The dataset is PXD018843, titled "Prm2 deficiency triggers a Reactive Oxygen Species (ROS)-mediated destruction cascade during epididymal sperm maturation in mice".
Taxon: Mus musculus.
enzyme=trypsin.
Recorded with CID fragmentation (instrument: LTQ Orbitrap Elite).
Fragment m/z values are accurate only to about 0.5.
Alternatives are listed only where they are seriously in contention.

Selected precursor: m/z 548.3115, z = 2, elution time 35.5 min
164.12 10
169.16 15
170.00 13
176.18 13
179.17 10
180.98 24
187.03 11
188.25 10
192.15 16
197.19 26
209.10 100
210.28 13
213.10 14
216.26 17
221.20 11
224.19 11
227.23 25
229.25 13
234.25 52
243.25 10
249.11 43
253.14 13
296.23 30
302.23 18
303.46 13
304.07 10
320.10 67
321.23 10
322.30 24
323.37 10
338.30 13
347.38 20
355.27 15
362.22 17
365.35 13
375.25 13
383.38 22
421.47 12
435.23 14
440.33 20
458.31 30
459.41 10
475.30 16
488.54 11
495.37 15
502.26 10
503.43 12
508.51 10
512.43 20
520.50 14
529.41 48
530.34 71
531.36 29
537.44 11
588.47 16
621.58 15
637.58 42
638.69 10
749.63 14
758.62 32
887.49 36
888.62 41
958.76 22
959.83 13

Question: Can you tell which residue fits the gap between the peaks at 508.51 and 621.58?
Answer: Observed difference: 113.07. Matching residue: leucine or isoleucine (L/I). Residue mass: 113.08.

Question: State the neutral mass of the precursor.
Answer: The m/z less the proton mass (1.00728), all multiplied by 2, is 1094.608 Da.

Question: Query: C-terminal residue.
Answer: The residue is lysine (K).

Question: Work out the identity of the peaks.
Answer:
209.10 → b2
216.26 → y2-H2O
234.25 → y2
320.10 → b3-H2O
338.30 → b3
347.38 → y3
475.30 → y5
508.51 → b5
588.47 → y6
621.58 → b6
749.63 → b8
758.62 → y8
887.49 → y9
958.76 → y10
959.83 → y10 M+1

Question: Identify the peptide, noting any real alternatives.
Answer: {"HAEGILGALSK": "99%"}

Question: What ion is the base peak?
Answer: At m/z 209.10: b2, corresponding to the first 2 residues (HA), charge 1+.